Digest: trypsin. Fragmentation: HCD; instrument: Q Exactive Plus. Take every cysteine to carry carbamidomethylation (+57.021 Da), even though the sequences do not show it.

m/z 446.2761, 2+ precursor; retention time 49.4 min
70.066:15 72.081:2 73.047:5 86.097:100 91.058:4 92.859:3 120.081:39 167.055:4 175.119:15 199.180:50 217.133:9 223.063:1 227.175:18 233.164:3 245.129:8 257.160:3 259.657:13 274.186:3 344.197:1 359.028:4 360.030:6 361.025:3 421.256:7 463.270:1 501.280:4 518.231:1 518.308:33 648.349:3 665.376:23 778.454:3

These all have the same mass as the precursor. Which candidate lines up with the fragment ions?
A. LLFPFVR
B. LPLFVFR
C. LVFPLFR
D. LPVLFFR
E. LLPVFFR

The peptide is LLFPFVR (A).

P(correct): 0.99
Fragment assignments: Imm-P at 70.066, Imm-V at 72.081, Imm-L/I at 86.097, Imm-F at 120.081, y1 at 175.119, a2 at 199.180, int(FP-CO) at 217.133, b2 at 227.175, int(FP) at 245.129, y2-NH3 at 257.160, y4++ at 259.657, y2 at 274.186, int(PFV) at 344.197, y3 at 421.256, y4-NH3 at 501.280, y4 at 518.308, y5-NH3 at 648.349, y5 at 665.376, y6 at 778.454